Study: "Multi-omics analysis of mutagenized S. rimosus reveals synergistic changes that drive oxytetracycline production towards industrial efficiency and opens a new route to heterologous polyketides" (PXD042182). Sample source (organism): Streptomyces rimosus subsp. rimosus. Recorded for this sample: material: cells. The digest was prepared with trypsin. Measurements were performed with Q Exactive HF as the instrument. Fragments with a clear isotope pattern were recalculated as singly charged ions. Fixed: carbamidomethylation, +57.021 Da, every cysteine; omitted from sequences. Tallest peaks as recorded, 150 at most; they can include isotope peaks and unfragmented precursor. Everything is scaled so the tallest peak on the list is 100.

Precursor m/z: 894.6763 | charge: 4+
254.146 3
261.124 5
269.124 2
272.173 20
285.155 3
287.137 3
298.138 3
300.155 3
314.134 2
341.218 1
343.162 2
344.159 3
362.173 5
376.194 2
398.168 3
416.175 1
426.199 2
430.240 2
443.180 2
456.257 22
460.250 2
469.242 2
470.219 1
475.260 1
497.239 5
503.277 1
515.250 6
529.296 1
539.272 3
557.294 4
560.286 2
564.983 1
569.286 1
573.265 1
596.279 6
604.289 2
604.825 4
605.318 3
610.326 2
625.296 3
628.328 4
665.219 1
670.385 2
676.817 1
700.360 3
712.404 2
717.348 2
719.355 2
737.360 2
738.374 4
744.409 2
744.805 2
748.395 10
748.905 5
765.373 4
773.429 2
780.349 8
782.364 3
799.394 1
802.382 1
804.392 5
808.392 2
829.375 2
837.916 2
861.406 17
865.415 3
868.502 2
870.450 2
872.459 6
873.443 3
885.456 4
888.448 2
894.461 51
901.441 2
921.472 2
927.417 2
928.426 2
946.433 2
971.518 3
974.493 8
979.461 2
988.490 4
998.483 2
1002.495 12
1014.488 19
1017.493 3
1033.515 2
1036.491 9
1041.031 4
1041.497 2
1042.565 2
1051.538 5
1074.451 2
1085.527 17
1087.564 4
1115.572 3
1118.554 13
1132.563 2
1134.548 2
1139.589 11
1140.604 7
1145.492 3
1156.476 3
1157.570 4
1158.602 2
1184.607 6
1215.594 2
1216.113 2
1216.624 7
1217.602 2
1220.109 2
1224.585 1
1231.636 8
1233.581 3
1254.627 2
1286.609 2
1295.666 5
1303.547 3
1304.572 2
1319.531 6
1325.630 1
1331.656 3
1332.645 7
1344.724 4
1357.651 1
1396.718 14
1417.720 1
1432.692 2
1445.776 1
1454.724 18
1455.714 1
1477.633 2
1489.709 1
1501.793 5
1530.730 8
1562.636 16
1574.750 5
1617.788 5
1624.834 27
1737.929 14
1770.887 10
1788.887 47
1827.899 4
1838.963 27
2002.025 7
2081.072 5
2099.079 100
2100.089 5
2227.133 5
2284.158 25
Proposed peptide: EASQVLDDTDAM[+15.9949]GGAPYTLEVTSPGADRPLTEPR - 99%
Modified residues: oxidation on M12 | Molecular formula: C150H239N41O58S | Theoretical neutral mass: 3574.6733 Da | Matched intensity: 38% | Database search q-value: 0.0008 | Neutral mass: 3574.676 Da | Stretches of unproven order: E1-Q4, D7-D10, G14-A15, P24-D27, P29-E32, P33-R34
Peak identities: 261.12 is PY internal; 269.12 is ASQ-H2O internal; 272.17 is y(2)+; 287.14 is ASQ internal; 341.22 is QVL internal; 343.16 is TSPG internal; 344.16 is PYT-H2O internal; 362.17 is PYT internal; 398.17 is b(4)-H2O+; 416.18 is b(4)+; 497.24 is b(5)-H2O+; 515.25 is b(5)+; 604.83 is y(11)++; 610.33 is b(6)-H2O+; 628.33 is b(6)+; 700.36 is y(19)+++; 712.40 is y(6)+; 748.40 is y(14)++; 804.39 is y(15)-NH3++; 868.50 is y(7)+; 1041.03 is y(19)-H2O++; 1074.45 is b(10)+; 1145.49 is b(11)+; 1216.11 is y(23)++; 1295.67 is y(12)+; 1396.72 is y(13)+; 1477.63 is b(15)+; 1624.83 is y(15)+; 1737.93 is y(16)+; 1838.96 is y(17)+; 2002.03 is y(18)+; 2081.07 is y(19)-H2O+; 2099.08 is y(19)+; 2100.09 is y(19)+ 13C; 2227.13 is y(21)+; 2284.16 is y(22)+